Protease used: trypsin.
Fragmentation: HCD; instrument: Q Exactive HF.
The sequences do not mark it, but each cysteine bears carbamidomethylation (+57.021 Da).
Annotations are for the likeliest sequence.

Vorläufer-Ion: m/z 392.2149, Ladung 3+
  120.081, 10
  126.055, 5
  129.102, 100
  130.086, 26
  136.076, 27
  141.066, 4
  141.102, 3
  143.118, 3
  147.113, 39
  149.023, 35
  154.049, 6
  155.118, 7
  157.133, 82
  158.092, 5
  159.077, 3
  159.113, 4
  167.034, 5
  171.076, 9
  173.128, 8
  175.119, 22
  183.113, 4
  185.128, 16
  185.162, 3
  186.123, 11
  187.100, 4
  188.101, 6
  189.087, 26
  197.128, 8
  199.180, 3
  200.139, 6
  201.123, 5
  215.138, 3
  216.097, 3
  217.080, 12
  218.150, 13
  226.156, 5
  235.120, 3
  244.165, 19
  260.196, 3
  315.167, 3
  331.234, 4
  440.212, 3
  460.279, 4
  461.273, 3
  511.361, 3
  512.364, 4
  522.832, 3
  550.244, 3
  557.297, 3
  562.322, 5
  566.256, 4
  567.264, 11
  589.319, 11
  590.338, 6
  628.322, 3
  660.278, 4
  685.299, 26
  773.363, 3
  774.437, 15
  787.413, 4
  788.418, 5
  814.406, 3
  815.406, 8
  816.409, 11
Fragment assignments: y1-18 (129.10), y1-17 (130.09), y1 (147.11), a2 (157.13), b2 (185.13), y2-18 (200.14), y2-17 (201.12), y2 (218.15), a3 (244.17), internal EGK (315.17), y3 (331.23), b5-18 (440.21), y4 (460.28), y5 (589.32), y7 (774.44)
Ranking:
1) ALSEGKEELAK, confident, 99%
Modifications: none; Precursor error: -1.1 ppm; Intensity explained: 49%; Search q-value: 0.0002; Measured neutral mass: 1173.623 Da; Order taken from the database: A1-L2, S3-E4, G5-K6